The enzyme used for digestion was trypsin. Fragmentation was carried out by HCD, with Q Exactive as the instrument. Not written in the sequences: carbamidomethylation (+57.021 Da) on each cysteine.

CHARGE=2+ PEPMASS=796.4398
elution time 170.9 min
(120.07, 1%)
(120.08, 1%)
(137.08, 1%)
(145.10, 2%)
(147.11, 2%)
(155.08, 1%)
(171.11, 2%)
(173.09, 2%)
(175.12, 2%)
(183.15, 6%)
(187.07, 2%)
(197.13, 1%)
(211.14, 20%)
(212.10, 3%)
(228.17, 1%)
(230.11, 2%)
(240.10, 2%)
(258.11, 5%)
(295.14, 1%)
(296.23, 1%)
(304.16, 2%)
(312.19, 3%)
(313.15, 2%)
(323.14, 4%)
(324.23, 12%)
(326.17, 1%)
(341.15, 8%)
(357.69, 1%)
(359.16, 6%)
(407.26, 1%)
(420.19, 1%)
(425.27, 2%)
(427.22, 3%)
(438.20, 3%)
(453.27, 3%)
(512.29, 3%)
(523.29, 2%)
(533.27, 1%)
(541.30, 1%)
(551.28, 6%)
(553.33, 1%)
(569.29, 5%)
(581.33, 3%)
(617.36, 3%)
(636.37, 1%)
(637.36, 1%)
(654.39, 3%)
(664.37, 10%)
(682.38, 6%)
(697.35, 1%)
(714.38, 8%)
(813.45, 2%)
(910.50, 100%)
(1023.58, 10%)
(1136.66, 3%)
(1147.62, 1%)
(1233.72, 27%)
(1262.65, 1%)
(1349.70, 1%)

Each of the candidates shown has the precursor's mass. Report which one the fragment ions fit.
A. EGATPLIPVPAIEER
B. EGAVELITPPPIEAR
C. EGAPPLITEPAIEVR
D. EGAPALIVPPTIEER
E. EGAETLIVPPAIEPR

Answer: A

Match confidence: 0.99
Identified fragments: {"175.12": "y1", "304.16": "y2", "714.38": "y6", "813.45": "y7", "910.50": "y8", "1023.58": "y9", "512.29": "y9(2+)", "1136.66": "y10", "1233.72": "y11", "617.36": "y11(2+)", "187.07": "b2", "258.11": "b3", "359.16": "b4", "569.29": "b6", "682.38": "b7", "697.35": "y6-NH3", "240.10": "b3-H2O", "341.15": "b4-H2O", "438.20": "b5-H2O", "551.28": "b6-H2O", "664.37": "b7-H2O", "230.11": "a3", "541.30": "a6", "654.39": "a7", "145.10": "internal AT-CO", "155.08": "internal AT-H2O", "173.09": "internal AT", "183.15": "internal PL-CO", "197.13": "internal PV", "211.14": "internal PL", "312.19": "internal TPL", "324.23": "internal PLI", "407.26": "internal IPVP", "425.27": "internal TPLI"}